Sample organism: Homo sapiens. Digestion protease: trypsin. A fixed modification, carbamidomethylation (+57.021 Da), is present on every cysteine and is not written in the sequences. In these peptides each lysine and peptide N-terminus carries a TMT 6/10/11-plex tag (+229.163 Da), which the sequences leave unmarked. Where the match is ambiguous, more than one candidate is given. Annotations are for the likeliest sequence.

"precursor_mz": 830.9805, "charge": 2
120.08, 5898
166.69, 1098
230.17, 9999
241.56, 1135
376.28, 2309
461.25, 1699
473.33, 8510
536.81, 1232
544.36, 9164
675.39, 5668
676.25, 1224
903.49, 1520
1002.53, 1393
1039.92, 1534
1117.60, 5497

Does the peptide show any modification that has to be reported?
No reportable modification.

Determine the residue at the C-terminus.
Lysine (K).

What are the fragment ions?
y1 +K (376.28) | y2 +P (473.33) | y3 +A (544.36) | b3 +SSG (461.25) | b5 +LT (675.39) | b7 +VE (903.49) | b9 +VD (1117.60) | tag ion (230.17)

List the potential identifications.
SSGLTVEVDAPK
Probability: 99%

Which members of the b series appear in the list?
b3, b5, b7 and b9.

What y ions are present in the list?
y1, y2 and y3.

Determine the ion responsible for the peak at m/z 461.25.
The ion observed at m/z 461.25 is b3. It represents the first 3 residues (SSG), charge 1+.